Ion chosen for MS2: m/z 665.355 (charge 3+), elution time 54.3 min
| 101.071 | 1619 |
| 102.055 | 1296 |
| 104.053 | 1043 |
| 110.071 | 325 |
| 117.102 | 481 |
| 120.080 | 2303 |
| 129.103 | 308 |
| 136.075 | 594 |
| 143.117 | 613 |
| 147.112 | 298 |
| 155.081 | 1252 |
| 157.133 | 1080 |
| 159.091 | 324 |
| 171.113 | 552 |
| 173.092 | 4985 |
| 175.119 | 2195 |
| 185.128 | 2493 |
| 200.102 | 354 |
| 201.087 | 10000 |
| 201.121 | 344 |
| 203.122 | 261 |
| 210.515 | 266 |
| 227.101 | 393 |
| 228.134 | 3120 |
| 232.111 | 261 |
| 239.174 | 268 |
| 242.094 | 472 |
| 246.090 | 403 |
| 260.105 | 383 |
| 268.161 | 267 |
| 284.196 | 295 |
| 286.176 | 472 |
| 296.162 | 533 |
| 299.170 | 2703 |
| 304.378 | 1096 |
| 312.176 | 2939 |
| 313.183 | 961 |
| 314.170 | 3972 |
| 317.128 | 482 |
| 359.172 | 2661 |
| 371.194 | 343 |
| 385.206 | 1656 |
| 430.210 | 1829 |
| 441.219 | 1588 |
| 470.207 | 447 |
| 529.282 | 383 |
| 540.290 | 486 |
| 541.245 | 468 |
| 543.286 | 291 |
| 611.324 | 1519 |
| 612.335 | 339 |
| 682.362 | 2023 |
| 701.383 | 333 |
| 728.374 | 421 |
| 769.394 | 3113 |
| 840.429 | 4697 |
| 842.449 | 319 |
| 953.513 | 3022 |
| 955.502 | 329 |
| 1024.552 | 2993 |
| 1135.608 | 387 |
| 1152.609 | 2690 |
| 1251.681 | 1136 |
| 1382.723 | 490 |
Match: AEIAVQMVQALASAAVEHR
Certainty: 99%
Modified residues: none; Molecular formula: C85H144N26O27S; Monoisotopic mass: 1993.0415 Da; Bond coverage: 16 of 18; Protein: Uncharacterized protein (PCOR1329_LOCUS68758, A0ABN9WMF6); Precursor neutral mass: 1993.043 Da
Labelled peaks:
| 101.071 | 1619 | "Imm-Q"
| 102.055 | 1296 | "Imm-E"
| 104.053 | 1043 | "Imm-M"
| 110.071 | 325 | "Imm-H"
| 117.102 | 481 | "none"
| 120.080 | 2303 | "none"
| 129.103 | 308 | "none"
| 136.075 | 594 | "none"
| 143.117 | 613 | "int. AV-CO"
| 147.112 | 298 | "none"
| 155.081 | 1252 | "none"
| 157.133 | 1080 | "int. IA-CO"
| 159.091 | 324 | "none"
| 171.113 | 552 | "int. AV"
| 173.092 | 4985 | "a2"
| 175.119 | 2195 | "y1"
| 185.128 | 2493 | "int. IA"
| 200.102 | 354 | "int. QA"
| 201.087 | 10000 | "b2"
| 201.121 | 344 | "none"
| 203.122 | 261 | "none"
| 210.515 | 266 | "none"
| 227.101 | 393 | "none"
| 228.134 | 3120 | "int. VQ"
| 232.111 | 261 | "int. QM-CO"
| 239.174 | 268 | "none"
| 242.094 | 472 | "none"
| 246.090 | 403 | "none"
| 260.105 | 383 | "int. QM"
| 268.161 | 267 | "none"
| 284.196 | 295 | "int. IAV"
| 286.176 | 472 | "a3"
| 296.162 | 533 | "b3-H2O"
| 299.170 | 2703 | "int. AVQ"
| 304.378 | 1096 | "none"
| 312.176 | 2939 | "y2"
| 313.183 | 961 | "none"
| 314.170 | 3972 | "b3"
| 317.128 | 482 | "none"
| 359.172 | 2661 | "int. VQM"
| 371.194 | 343 | "int. AAVE"
| 385.206 | 1656 | "b4"
| 430.210 | 1829 | "int. AVQM"
| 441.219 | 1588 | "y3"
| 470.207 | 447 | "none"
| 529.282 | 383 | "none"
| 540.290 | 486 | "y4"
| 541.245 | 468 | "none"
| 543.286 | 291 | "none"
| 611.324 | 1519 | "y5"
| 612.335 | 339 | "b6"
| 682.362 | 2023 | "y6"
| 701.383 | 333 | "none"
| 728.374 | 421 | "none"
| 769.394 | 3113 | "y7"
| 840.429 | 4697 | "y8"
| 842.449 | 319 | "b8"
| 953.513 | 3022 | "y9"
| 955.502 | 329 | "none"
| 1024.552 | 2993 | "y10"
| 1135.608 | 387 | "none"
| 1152.609 | 2690 | "y11"
| 1251.681 | 1136 | "y12"
| 1382.723 | 490 | "y13"

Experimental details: Sample from Prorocentrum donghaiense. Conditions of this sample: material: cells (field phytoplankton); setting: coastal sea, dinoflagellate bloom area; extract: tryptic peptides, high-pH reversed-phase fraction. Digest: trypsin. Note that the data were acquired on Q Exactive HF with HCD fragmentation.